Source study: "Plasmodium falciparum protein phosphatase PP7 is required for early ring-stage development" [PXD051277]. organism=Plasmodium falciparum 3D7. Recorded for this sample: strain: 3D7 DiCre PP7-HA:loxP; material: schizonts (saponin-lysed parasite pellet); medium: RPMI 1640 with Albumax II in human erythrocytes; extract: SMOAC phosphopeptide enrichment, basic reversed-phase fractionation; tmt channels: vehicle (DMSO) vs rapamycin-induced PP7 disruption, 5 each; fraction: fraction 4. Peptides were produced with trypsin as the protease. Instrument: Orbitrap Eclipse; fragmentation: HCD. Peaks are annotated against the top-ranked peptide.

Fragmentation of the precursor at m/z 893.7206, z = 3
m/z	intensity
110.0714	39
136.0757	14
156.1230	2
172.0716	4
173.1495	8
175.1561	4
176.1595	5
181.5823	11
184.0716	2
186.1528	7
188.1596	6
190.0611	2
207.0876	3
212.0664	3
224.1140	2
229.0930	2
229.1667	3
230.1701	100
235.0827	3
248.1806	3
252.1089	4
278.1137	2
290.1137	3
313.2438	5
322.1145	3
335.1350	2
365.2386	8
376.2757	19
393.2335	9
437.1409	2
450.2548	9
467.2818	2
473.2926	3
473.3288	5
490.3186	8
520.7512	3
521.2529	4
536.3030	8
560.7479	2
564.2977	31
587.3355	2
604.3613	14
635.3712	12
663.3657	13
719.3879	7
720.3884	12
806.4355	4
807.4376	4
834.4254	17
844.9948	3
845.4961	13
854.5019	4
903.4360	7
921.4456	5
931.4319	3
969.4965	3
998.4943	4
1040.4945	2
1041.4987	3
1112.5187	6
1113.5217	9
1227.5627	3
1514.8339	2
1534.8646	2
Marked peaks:
| m/z | ion |
|---|---|
| 110.0714 | imm H |
| 136.0757 | imm Y |
| 172.0716 | internal GN |
| 224.1140 | internal NH-CO |
| 229.0930 | internal NN |
| 230.1701 | intact tag |
| 252.1089 | internal NH |
| 278.1137 | internal NY |
| 335.1350 | internal GNY |
| 365.2386 | a1+ |
| 376.2757 | y1+ |
| 393.2335 | b1+ |
| 450.2548 | b2+ |
| 473.2926 | y2-NH3+ |
| 490.3186 | y2+ |
| 520.7512 | y7-H3PO4++ |
| 521.2529 | y7-H3PO4++ M+1 |
| 536.3030 | a3+ |
| 564.2977 | b3+ |
| 587.3355 | y3-NH3+ |
| 604.3613 | y3+ |
| 635.3712 | a4+ |
| 663.3657 | b4+ |
| 719.3879 | y4+ |
| 720.3884 | b5+ |
| 806.4355 | a6+ |
| 834.4254 | b6+ |
| 903.4360 | y6-H3PO4+ |
| 1040.4945 | y7-H3PO4+ |
| 1112.5187 | b8+ |
| 1113.5217 | b8+ M+1 |
Possible sequences:
* [+229.1629]-YGNVGNYDNNSNHS[+79.9663]DDNNK[+229.1629] (70%)
* [+229.1629]-YGNVGNYDNNS[+79.9663]NHSDDNNK[+229.1629] (30%)
From protein: Uncharacterized protein (PF3D7_0316200, O77393)
Residues: 126-144
Species: Plasmodium falciparum